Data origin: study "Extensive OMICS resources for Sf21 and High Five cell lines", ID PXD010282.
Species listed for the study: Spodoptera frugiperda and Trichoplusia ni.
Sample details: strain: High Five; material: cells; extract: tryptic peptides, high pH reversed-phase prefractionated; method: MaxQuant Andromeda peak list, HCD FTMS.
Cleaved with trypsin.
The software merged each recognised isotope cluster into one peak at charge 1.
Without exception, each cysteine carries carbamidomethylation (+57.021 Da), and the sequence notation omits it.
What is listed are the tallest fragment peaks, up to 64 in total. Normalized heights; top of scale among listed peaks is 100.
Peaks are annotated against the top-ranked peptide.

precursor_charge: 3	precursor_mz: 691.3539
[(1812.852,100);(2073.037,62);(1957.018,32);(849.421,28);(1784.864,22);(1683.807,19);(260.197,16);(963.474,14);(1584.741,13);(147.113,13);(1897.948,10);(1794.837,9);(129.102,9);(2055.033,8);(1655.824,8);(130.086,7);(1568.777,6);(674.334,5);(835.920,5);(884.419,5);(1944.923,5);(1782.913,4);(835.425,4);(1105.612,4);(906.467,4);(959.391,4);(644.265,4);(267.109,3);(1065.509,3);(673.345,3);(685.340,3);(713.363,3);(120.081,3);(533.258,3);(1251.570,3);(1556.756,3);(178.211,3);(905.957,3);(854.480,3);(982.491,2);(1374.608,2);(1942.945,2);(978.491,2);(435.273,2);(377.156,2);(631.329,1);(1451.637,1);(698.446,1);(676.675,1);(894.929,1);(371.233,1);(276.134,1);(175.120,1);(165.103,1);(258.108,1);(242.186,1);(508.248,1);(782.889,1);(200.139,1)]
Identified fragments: 129.10 is y1-18, 130.09 is y1-17, 147.11 is y1, 242.19 is y2-18, 260.20 is y2, 371.23 is y3-18, 644.27 is b5, 698.45 is y6, 835.43 is y14-17^2, 835.92 is y14-17^2 iso1, 959.39 is b7, 963.47 is b16^2, 1374.61 is b11, 1556.76 is a13, 1584.74 is b13, 1655.82 is a14, 1683.81 is b14, 1784.86 is a15, 1794.84 is b15-18, 1812.85 is b15, 1957.02 is y16
Rank 1: N(deam)NREEWESTARPIVELK (confidence 0.65); NN(deam)REEWESTARPIVELK (confidence 0.30)
Too few site-determining ions to place the modification firmly.
Species: Trichoplusia ni